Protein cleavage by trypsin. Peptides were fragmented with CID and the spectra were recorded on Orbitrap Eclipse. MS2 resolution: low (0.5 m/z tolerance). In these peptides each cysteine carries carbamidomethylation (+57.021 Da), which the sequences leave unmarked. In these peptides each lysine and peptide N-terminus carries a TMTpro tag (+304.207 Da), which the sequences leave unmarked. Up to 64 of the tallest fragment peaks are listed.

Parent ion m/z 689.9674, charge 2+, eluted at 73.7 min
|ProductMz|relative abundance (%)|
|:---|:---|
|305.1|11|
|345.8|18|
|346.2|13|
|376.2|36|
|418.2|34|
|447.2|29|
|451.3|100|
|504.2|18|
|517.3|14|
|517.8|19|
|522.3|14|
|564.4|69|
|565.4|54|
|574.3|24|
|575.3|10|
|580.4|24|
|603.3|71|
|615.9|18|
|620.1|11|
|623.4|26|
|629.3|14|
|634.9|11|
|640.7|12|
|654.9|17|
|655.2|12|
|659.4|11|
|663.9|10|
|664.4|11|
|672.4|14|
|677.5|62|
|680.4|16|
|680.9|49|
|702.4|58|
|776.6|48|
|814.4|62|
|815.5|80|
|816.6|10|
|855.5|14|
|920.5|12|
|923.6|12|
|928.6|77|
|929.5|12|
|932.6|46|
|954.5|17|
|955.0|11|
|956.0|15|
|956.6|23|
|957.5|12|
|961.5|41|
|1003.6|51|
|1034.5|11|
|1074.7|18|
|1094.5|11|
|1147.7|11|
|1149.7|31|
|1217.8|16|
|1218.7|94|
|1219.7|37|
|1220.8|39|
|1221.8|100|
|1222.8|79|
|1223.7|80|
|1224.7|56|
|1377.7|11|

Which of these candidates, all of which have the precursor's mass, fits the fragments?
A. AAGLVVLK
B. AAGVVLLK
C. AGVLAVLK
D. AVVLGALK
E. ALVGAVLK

AAGVVLLK (B).

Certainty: 0.99
Marked peaks: y1+ (451.3); b6+ (815.5); b7+ (928.6); b4+ (603.3); y2+ (564.4); y3+ (677.5); b5+ (702.4); y7+ (1003.6); precursor-H2O++ (680.9); y4+ (776.6); y6+ (932.6); b1+ (376.2); b2+ (447.2); b3+ (504.2); b7+ isotope (929.5); y3-H2O+ (659.4); b6+ isotope (816.6)